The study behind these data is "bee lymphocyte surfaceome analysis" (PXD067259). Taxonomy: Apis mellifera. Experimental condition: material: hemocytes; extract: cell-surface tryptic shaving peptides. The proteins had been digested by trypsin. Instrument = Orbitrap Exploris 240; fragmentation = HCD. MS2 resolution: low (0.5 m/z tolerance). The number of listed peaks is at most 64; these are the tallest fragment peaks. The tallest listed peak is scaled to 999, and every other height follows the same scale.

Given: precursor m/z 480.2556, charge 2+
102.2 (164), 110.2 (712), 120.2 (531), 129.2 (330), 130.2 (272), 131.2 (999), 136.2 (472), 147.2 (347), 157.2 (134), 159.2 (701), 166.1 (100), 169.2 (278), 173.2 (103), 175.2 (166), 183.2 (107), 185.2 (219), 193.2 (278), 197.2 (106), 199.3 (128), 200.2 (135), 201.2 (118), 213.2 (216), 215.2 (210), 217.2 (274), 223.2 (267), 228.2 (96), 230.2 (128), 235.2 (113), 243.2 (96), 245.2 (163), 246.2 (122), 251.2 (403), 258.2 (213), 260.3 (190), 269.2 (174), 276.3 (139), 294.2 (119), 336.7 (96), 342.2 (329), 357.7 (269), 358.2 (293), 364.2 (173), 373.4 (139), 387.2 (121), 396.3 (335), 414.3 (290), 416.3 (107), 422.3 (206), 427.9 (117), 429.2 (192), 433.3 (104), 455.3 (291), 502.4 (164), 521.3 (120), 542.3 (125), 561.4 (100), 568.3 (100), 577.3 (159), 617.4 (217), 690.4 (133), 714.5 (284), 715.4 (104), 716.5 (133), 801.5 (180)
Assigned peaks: 147.2 (y1 +K), 260.3 (y2 +L), 373.4 (y3 +L), 502.4 (y4 +E), 617.4 (y5 +D), 714.5 (y6 +P), 801.5 (y7 +S), 159.2 (b2 +SA), 129.2 (y1-H2O), 228.2 (b3-H2O), 131.2 (a2), 715.4 (y6 iso1)
Best match: SASPDELLK (high, 99%)
Formula: C41H70N10O16 | Calculated monoisotopic mass: 958.4971 Da | Mass error: -0.5 ppm | Backbone bonds with an ion: 7 of 8 | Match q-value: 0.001 | From protein: Microsomal triglyceride transfer protein large subunit (551250, A0A7M7R9P8) | Residues: 349-357 | Observed mass: 958.497 Da | Order not fixed by the main ion series: S1-A2